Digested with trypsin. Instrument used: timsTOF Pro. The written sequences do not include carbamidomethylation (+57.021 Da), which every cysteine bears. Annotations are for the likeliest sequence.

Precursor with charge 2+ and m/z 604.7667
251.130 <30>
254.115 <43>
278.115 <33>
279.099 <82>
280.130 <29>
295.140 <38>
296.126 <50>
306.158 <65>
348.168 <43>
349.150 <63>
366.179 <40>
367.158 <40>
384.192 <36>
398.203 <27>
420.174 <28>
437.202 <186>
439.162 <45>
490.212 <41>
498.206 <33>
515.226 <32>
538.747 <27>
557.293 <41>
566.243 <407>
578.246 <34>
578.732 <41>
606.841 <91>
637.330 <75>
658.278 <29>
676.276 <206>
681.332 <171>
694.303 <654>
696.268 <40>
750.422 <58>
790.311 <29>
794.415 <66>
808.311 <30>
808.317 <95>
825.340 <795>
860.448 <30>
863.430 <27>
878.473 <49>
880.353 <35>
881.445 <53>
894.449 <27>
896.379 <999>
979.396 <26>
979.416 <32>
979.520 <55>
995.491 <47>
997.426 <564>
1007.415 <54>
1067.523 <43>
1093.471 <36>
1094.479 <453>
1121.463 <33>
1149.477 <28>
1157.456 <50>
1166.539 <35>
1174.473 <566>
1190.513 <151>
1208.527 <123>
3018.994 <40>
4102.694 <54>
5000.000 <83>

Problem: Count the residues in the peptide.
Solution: Its length is 10 residues.

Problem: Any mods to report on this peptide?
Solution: No modification to report.

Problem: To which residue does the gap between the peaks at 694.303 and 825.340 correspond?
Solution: Measured gap 131.037 versus residue mass 131.040: a match to methionine (M).

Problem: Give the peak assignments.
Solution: 295.140 = b3-H2O, 296.126 = b3-NH3, 306.158 = y2, 366.179 = b4-H2O, 367.158 = b4-NH3, 384.192 = b4, 420.174 = y3-NH3, 437.202 = y3, 490.212 = y8-H2O++, 498.206 = b5-NH3, 515.226 = b5, 566.243 = y4, 694.303 = y5, 808.317 = y6-NH3, 825.340 = y6, 896.379 = y7, 979.416 = y8-H2O, 997.426 = y8, 1094.479 = y9, 1208.527 = precursor

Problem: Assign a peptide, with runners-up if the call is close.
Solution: NPTAMQEMMR
Assignment confidence: 99%
Competing matches: -

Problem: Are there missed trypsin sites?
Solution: No.

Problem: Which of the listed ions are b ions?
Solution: b4 and b5.

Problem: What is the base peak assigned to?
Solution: The peak at m/z 896.379 is assigned to y7, which represents the last 7 residues (AMQEMMR), charge 1+.